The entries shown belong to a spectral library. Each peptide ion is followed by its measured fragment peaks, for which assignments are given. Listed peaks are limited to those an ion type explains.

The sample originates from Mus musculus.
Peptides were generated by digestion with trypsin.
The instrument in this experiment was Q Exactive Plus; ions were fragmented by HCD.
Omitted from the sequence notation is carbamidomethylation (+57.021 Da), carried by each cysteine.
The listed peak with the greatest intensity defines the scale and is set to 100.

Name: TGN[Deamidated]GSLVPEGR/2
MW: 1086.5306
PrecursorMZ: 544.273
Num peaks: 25
84.045 7 imm E-H2O
86.097 15 imm L/I
131.081 9 a2
145.061 4 int. GS
159.076 15 b2
175.119 7 y1
197.128 4 int. VP
201.123 4 int. SL
232.140 21 y2
240.134 3 int. GSL-H2O
258.144 3 int. GSL
260.085 3 int. N[Deamidated]GS
274.104 7 b3
331.124 4 b4
400.144 5 b5-H2O
441.209 5 y4-NH3
458.235 100 y4
513.227 8 b6-H2O
531.242 4 b6
557.304 31 y5
670.387 21 y6
757.420 11 y7
814.443 13 y8
929.465 11 y9
986.485 5 y10
Posterior probability: 0.99

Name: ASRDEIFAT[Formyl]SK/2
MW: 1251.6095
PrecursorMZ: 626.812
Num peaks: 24
102.055 21 imm E
120.081 26 imm F
129.102 100 y1-H2O
130.086 28 y1-NH3
147.113 46 y1
159.076 8 b2
216.134 22 y2-H2O
234.144 97 y2
345.178 21 y3-H2O
363.187 9 y3
430.201 8 b4
434.222 17 y4
559.242 14 b5
581.294 11 y5
617.803 11 p-H2O^2
672.328 26 b6
791.404 10 a7
819.399 36 b7
890.437 40 b8
991.485 25 a9
1019.481 73 b9
1078.512 11 a10
1088.497 8 b10-H2O
1106.503 16 b10
Posterior probability: 0.90